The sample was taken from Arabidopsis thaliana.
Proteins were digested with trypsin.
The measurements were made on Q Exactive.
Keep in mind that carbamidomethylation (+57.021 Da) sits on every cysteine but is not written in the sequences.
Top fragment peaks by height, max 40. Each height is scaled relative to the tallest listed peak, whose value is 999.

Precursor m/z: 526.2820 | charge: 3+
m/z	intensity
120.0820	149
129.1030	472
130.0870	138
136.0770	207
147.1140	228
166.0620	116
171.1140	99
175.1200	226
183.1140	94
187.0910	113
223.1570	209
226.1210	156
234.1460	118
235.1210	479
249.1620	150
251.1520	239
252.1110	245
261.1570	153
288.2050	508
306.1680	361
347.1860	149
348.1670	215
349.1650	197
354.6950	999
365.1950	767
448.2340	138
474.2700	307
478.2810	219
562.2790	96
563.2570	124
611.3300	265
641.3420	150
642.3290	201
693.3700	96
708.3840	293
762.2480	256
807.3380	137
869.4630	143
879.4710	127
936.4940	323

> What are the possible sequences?
INHIYIDPHNVNK (0.99)

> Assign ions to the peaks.
354.70 -> y(6)²⁺; 365.20 -> b(3); 235.12 -> internal PH; 129.10 -> y(1)-H2O; 306.17 -> y(5)²⁺; 936.49 -> y(8); 474.27 -> y(4); 708.38 -> y(6); 611.33 -> y(5); 252.11 -> internal NH; 251.15 -> internal HI; 147.11 -> y(1); 478.28 -> b(4); 348.17 -> b(3)-NH3; 223.16 -> internal HI-CO; 136.08 -> imm. Y; 349.17 -> internal PHN; 261.16 -> y(2); 641.34 -> b(5); 347.19 -> b(3)-H2O; 869.46 -> b(7); 130.09 -> y(1)-NH3; 448.23 -> internal PHNV; 562.28 -> internal PHNVN

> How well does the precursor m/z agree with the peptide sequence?
Taking 526.2792 as the calculated m/z, the error equals +5.3 ppm.

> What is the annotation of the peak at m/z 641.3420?
Identity of m/z 641.3420: b(5) - the first 5 residues (INHIY), charge 1+.

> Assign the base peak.
m/z 354.6950 is y(6)²⁺: the last 6 residues (PHNVNK), charge 2+.